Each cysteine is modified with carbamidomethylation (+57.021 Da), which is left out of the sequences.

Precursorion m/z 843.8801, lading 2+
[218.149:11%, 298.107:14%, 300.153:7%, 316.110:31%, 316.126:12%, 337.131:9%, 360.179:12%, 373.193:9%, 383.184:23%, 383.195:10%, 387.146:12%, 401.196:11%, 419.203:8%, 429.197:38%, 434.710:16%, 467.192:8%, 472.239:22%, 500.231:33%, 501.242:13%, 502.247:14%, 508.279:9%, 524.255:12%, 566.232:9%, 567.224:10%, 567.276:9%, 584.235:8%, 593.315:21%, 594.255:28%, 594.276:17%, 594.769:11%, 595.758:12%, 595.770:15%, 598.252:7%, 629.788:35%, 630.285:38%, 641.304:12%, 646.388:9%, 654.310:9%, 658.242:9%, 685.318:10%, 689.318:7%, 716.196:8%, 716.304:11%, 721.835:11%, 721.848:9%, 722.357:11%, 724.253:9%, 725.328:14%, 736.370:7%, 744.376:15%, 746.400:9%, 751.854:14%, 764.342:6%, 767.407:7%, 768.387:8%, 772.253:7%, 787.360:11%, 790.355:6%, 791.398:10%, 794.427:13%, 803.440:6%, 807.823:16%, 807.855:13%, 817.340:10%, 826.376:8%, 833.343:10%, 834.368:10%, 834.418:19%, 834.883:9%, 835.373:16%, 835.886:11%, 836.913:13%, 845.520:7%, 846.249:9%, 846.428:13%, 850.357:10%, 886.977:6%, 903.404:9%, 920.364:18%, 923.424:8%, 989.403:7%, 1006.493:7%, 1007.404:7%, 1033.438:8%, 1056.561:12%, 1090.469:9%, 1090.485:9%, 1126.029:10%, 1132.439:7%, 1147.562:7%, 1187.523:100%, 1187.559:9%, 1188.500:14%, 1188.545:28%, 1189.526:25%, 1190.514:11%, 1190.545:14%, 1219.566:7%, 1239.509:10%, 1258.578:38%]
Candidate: EDAIAPGISEHTCMR
Match confidence: 99%
Modified residues: only the fixed ones | Precursor mass error: -2.7 ppm | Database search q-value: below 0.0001 | Protein match: V-set and immunoglobulin domain-containing protein 2 (VSIG2, Q96IQ7) | Neutral mass: 1685.746 Da | Order not fixed by the main ion series: E1-D2, E10-R15
Explained peaks: 1187.523 is y10; 1258.578 is y11; 630.285 is y11^2+ iso1; 429.197 is b4; 629.788 is y11^2+; 500.231 is b5; 316.110 is b3; 472.239 is a5; 920.364 is y7; 594.276 is y10^2+; 835.373 is precursor-NH3^2+; 298.107 is b3-H2O; 833.343 is y6; 1090.485 is y9; 834.883 is precursor-H2O^2+; 721.848 is y13^2+; 654.310 is b7; 1033.438 is y8; 767.407 is b8; 300.153 is internal DAI

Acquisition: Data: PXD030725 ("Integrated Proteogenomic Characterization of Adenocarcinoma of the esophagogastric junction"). Sampled organism(s): Homo sapiens. Sample conditions: material: esophagogastric junction tissue. The proteins had been digested by trypsin. Recorded on autoflex.